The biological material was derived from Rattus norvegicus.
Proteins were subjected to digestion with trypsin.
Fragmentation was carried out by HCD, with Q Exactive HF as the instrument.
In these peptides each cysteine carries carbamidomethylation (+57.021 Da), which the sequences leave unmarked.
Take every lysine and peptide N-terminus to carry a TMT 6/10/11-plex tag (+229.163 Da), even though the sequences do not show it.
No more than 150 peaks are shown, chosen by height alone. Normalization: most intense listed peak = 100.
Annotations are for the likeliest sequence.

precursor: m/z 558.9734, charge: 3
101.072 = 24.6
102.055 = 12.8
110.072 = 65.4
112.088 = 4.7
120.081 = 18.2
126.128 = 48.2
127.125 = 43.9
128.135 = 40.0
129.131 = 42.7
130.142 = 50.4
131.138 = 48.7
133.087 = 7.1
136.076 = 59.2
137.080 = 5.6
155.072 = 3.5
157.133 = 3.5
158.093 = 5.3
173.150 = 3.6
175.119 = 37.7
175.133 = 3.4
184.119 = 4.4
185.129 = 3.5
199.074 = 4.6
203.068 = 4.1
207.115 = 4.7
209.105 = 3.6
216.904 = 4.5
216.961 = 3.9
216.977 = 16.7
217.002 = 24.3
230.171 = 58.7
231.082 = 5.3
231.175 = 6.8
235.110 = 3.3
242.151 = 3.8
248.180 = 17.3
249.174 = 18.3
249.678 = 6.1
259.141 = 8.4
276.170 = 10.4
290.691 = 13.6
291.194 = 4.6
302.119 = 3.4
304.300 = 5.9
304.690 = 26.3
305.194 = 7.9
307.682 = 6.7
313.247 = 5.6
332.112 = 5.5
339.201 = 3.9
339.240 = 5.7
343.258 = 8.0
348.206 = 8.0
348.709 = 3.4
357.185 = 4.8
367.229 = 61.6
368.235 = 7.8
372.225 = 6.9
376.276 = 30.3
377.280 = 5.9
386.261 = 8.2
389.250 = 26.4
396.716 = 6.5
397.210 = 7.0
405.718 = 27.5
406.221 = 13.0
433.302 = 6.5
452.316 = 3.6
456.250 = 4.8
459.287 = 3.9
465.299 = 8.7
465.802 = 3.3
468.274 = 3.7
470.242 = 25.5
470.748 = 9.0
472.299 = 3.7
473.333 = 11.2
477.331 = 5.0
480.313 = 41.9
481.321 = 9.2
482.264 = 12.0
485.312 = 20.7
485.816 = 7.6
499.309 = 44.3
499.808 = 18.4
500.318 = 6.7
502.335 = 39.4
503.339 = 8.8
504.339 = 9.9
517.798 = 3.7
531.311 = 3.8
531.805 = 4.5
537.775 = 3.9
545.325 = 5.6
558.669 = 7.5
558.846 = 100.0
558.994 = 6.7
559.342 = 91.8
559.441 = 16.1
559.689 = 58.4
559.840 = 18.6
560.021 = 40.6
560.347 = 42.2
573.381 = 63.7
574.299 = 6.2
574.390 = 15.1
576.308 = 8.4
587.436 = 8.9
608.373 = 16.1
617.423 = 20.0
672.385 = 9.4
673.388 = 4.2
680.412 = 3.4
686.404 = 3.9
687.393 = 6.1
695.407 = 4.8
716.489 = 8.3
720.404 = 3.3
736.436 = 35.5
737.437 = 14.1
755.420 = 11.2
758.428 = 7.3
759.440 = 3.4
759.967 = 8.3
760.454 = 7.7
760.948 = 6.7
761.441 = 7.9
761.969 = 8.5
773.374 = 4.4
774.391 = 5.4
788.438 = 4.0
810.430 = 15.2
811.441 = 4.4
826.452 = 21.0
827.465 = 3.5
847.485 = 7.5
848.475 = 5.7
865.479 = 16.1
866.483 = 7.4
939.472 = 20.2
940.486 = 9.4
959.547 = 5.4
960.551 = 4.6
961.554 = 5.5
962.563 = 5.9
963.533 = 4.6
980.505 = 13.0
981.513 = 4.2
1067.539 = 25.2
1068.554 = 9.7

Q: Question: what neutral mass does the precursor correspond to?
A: 1673.898 Da, which is the difference m/z − 1.00728 multiplied by 3.

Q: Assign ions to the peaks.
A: 110.072 is imm. H; 367.229 is b1; 136.076 is imm. Y; 230.171 is tag ion; 130.142 is reporter ion; 131.138 is reporter ion; 126.128 is reporter ion; 127.125 is reporter ion; 129.131 is reporter ion; 480.313 is b2; 128.135 is reporter ion; 502.335 is y4; 175.119 is y1; 736.436 is y6; 405.718 is b5(2+); 389.250 is y3; 304.690 is b3(2+); 470.242 is b6(2+); 1067.539 is y9; 101.072 is imm. Q; 485.312 is y4-NH3; 939.472 is b6; 608.373 is b3; 865.479 is y7; 810.430 is b5; 737.437 is y6 isotope; 406.221 is b5(2+) isotope; 980.505 is y8; 102.055 is imm. E; 276.170 is y2; 481.321 is b2 isotope; 470.748 is b6(2+) isotope; 503.339 is y4 isotope; 259.141 is y2-NH3; 348.206 is b4(2+); 305.194 is b3(2+) isotope; 368.235 is b1 isotope; 866.483 is y7 isotope; 397.210 is b5-NH3(2+); 372.225 is y3-NH3; 231.175 is tag ion isotope; 396.716 is b5-H2O(2+); 137.080 is imm. Y isotope; 158.093 is y1-NH3; 695.407 is b4; 207.115 is internal YA-CO; 112.088 is imm. R-NH3; 811.441 is b5 isotope; 184.119 is b1(2+); 981.513 is y8 isotope; 203.068 is internal SD; 339.201 is b4-H2O(2+); 242.151 is internal LQ; 452.316 is a2; 185.129 is internal AL; 157.133 is internal AL-CO; 348.709 is b4(2+) isotope; 235.110 is internal YA

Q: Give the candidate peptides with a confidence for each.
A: HLQSDEYALLTR
ID confidence: very strong
Also possible: none close

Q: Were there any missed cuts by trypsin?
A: None.